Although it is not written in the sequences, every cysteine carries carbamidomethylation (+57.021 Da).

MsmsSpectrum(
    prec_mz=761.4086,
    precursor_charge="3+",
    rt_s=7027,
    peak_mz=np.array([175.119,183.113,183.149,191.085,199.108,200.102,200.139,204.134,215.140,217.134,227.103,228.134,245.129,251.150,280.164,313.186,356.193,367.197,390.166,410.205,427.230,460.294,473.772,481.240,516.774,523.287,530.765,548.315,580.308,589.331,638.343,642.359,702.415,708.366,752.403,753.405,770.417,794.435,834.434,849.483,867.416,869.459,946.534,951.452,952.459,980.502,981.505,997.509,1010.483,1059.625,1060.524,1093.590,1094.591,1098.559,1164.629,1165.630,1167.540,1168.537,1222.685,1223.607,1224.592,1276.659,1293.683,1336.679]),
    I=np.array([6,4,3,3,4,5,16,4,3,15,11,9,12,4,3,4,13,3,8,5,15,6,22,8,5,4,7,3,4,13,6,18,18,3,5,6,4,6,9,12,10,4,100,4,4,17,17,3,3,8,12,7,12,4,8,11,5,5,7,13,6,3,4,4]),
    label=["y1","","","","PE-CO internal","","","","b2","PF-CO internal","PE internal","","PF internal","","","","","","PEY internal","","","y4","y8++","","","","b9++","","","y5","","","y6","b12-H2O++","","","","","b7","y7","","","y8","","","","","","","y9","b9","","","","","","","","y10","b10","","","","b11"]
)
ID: LTKFETNPEYIPFLEATLR
Certainty: confident, 99%
Also possible: nothing close
Mods: none
Formula: C107H164N24O31
Share of listed intensity explained: 50%
Protein's organism: Nematostella vectensis
Observed mass: 2281.204 Da
Order taken from the database: L1-T2, K3-N7, P8-E9, A16-L18

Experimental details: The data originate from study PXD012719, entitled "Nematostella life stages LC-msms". The material is from Nematostella vectensis. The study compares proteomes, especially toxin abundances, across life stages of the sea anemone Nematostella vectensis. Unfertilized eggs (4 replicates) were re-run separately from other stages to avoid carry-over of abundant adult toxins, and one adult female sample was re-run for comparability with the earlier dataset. Enzyme used for proteolysis: trypsin. Instrument: Q Exactive; fragmentation: HCD.